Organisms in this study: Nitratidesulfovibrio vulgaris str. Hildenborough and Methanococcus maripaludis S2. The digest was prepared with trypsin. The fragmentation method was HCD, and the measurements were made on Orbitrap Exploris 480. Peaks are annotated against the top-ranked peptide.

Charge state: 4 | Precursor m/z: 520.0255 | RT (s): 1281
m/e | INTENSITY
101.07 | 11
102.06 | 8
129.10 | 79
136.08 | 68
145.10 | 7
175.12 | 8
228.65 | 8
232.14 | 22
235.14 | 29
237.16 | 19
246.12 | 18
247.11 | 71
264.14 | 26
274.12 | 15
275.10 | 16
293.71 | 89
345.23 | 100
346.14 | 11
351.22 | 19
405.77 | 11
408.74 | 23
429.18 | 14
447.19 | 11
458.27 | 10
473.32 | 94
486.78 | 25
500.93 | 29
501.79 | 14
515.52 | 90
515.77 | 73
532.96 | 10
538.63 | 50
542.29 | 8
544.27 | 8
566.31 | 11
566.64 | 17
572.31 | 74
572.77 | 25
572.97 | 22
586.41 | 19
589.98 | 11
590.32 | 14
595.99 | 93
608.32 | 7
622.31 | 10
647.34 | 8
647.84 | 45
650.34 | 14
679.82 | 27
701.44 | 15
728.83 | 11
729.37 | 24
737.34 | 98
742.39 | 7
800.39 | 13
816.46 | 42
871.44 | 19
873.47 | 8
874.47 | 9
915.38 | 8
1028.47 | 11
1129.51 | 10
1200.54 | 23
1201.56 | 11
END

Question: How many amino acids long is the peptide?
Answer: It has 18 residues.

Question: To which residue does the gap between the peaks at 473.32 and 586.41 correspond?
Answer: The gap equals 113.09 and corresponds to leucine or isoleucine (L/I), which has a residue mass of 113.08.

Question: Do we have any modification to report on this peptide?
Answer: None.

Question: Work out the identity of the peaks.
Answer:
* 101.07 = a1
* 102.06 = imm. E
* 136.08 = imm. Y
* 175.12 = y1
* 228.65 = y4-NH3^2
* 232.14 = y2
* 237.16 = y4^2
* 264.14 = a2
* 274.12 = b2-H2O
* 275.10 = b2-NH3
* 293.71 = y5^2
* 345.23 = y3
* 346.14 = b3-NH3
* 351.22 = y6^2
* 408.74 = y7^2
* 447.19 = b4-NH3
* 458.27 = y8^2
* 473.32 = y4
* 486.78 = y9^2
* 500.93 = y13^3
* 515.52 = p-H2O^4
* 515.77 = p-NH3^4
* 538.63 = y14^3
* 544.27 = b9-H2O^2
* 572.31 = y15^3
* 572.77 = b10-H2O^2
* 586.41 = y5
* 595.99 = y16^3
* 622.31 = b11-H2O^2
* 650.34 = y17^3
* 679.82 = b12-H2O^2
* 701.44 = y6
* 737.34 = b13-H2O^2
* 742.39 = y13-NH3^2
* 816.46 = y7

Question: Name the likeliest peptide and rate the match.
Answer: QYATIRENEGVDDIKLGR [very strong, 99%]

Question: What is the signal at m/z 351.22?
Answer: m/z: 351.22 | Ion: y6^2 | Description: the last 6 residues (DIKLGR), charge 2+

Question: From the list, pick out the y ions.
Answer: y1, y2, y3, y4, y5, y6, y7, y8, y9, y13, y14, y15, y16 and y17.

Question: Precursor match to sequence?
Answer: By calculation the m/z is 520.0223, which means an error of +6.2 ppm.